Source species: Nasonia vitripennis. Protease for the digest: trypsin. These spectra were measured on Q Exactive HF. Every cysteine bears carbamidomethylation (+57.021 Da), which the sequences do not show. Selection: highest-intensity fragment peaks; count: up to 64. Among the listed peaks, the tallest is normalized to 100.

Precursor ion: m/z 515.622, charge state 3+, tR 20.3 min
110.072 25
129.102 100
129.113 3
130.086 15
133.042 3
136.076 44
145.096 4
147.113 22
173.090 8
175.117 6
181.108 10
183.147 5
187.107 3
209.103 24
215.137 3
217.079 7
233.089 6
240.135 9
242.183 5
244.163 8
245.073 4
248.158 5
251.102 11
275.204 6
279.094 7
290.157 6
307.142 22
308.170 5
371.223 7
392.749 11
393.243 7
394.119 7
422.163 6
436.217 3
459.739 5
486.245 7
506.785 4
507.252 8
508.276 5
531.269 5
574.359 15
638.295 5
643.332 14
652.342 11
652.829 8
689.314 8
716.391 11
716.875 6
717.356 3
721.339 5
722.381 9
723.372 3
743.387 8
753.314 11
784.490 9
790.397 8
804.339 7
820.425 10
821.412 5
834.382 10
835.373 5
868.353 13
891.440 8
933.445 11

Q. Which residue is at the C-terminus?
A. Lysine (K)

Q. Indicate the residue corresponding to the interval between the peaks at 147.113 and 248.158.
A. Measured gap 101.045 versus residue mass 101.048: a match to threonine (T).

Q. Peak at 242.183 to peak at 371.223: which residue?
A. Gap 129.040: glutamate (E), residue mass 129.043.

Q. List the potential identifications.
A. LKEIKVEEQEATK [99%]

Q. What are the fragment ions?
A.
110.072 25 unassigned
129.102 100 y1-H2O
129.113 3 unassigned
130.086 15 y1-NH3
133.042 3 unassigned
136.076 44 unassigned
145.096 4 unassigned
147.113 22 y1
173.090 8 unassigned
175.117 6 unassigned
181.108 10 unassigned
183.147 5 unassigned
187.107 3 unassigned
209.103 24 unassigned
215.137 3 unassigned
217.079 7 unassigned
233.089 6 unassigned
240.135 9 unassigned
242.183 5 b2
244.163 8 unassigned
245.073 4 unassigned
248.158 5 y2
251.102 11 unassigned
275.204 6 unassigned
279.094 7 unassigned
290.157 6 unassigned
307.142 22 unassigned
308.170 5 unassigned
371.223 7 b3
392.749 11 unassigned
393.243 7 unassigned
394.119 7 unassigned
422.163 6 unassigned
436.217 3 unassigned
459.739 5 unassigned
486.245 7 unassigned
506.785 4 unassigned
507.252 8 unassigned
508.276 5 unassigned
531.269 5 y9(2+)
574.359 15 unassigned
638.295 5 unassigned
643.332 14 y11-H2O(2+)
652.342 11 y11(2+)
652.829 8 unassigned
689.314 8 unassigned
716.391 11 y12(2+)
716.875 6 unassigned
717.356 3 unassigned
721.339 5 unassigned
722.381 9 unassigned
723.372 3 unassigned
743.387 8 unassigned
753.314 11 unassigned
784.490 9 unassigned
790.397 8 unassigned
804.339 7 unassigned
820.425 10 unassigned
821.412 5 unassigned
834.382 10 y7
835.373 5 unassigned
868.353 13 unassigned
891.440 8 unassigned
933.445 11 y8

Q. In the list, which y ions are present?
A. y1, y2, y7, y8, y9, y11 and y12.

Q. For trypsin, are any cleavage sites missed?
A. Missed cleavages: 2; C-terminal to K2 and K5.